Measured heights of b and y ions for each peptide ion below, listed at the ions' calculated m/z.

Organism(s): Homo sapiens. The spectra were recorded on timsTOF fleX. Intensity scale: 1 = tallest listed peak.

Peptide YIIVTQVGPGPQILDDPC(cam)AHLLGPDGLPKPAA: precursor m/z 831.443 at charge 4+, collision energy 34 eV
	817.482  0.69 b7
	865.478  0.77 y9
	874.503  0.36 b8
	922.454  1.00 y18++
	922.499  0.67 y10
	978.996  0.44 y19++
	1028.578  0.67 b10
	1035.538  0.80 y20++
	1148.667  0.36 y12
	1253.689  0.16 b12

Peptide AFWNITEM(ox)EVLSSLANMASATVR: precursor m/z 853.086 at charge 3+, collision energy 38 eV
	604.309  0.25 y12++
	849.425  0.54 y8
	920.462  1.00 y9
	963.469  0.62 y18++
	1009.445  0.79 b8
	1033.546  0.77 y10
	1120.578  0.56 y11
	1138.487  0.80 b9
	1170.072  0.96 y21++
	1207.610  0.68 y12

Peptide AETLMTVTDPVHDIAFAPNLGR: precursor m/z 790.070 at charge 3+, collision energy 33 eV
	705.832  0.59 b13++
	762.374  0.37 b14++
	811.918  0.29 y15++
	845.463  0.09 y8
	861.452  0.32 y16++
	871.427  0.17 b16++
	906.945  0.54 b17++
	911.976  0.36 y17++
	962.450  0.12 b9
	977.496  1.00 y18++
	1034.038  0.45 y19++
	1069.035  0.18 b20++
	1073.574  0.42 y10
	1084.562  0.55 y20++

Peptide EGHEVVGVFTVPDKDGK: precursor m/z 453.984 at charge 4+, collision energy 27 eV
	651.310  1.00 b6
	708.331  0.56 b7
	758.404  0.43 y7
	859.452  0.37 y8
	954.468  0.54 b9
	1006.520  0.41 y9

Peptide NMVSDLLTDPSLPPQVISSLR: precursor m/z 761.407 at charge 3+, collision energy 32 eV
	246.091  0.45 b2
	899.531  0.56 y8
	969.531  0.74 y18++
	989.461  0.44 b9
	996.584  1.00 y9
	1019.065  0.57 y19++
	1173.546  0.22 b11

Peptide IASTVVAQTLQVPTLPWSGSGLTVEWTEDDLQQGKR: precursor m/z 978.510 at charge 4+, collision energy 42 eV
	595.294  1.00 y10++
	688.334  0.74 y11++
	844.464  0.34 y7
	871.488  0.19 b9
	937.966  0.64 y16++
	981.482  0.76 y17++
	984.572  0.15 b10
	1009.993  0.74 y18++
	1088.533  0.16 y9
	1112.631  0.61 b11

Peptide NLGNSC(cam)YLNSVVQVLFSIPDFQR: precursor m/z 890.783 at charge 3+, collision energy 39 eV
	862.442  0.75 y7
	922.409  1.00 b8
	1009.510  0.73 y8
	1036.452  0.88 b9

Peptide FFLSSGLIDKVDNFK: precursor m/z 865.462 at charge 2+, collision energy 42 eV
	865.441  1.00 y7
	865.482  0.21 b8
	978.525  0.27 y8
	980.509  0.13 b9
	1091.609  0.16 y9
	1148.631  0.27 y10
	1322.699  0.23 b12

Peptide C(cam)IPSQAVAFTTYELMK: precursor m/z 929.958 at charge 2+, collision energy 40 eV
	657.302  0.91 b6
	756.371  0.85 b7
	885.439  0.92 y7
	974.476  1.00 b9
	1032.507  0.30 y8
	1075.524  0.77 b10
	1103.544  0.96 y9

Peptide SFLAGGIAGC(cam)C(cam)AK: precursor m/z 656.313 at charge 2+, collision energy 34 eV
	666.270  0.15 y6
	836.375  0.65 y8
	893.397  0.13 y9
	964.434  1.00 y10
	1077.518  0.29 y11

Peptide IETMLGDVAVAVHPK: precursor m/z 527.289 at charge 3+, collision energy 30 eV
	551.330  0.86 y5
	588.306  1.00 b5
	717.377  0.23 b14++
	859.423  0.95 b8
	930.460  0.52 b9
	935.531  0.45 y9
	992.552  0.77 y10
	1105.636  0.61 y11

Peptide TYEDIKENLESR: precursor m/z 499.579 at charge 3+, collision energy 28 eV
	618.293  0.22 b10++
	875.458  0.52 y7
	879.409  0.26 b7
	988.542  0.11 y8
	1103.569  1.00 y9

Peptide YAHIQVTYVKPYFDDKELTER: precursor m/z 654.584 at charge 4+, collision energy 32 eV
	658.312  0.35 y10++
	805.922  1.00 b13++
	813.425  0.46 b7
	901.952  0.68 y14++
	920.949  1.00 b15++
	952.475  0.92 y15++
	976.489  0.34 b8
	1002.010  0.61 y16++
	1005.485  0.54 y8
	1066.039  0.62 y17++
	1075.557  0.66 b9
	1152.553  0.16 y9
	1203.652  0.38 b10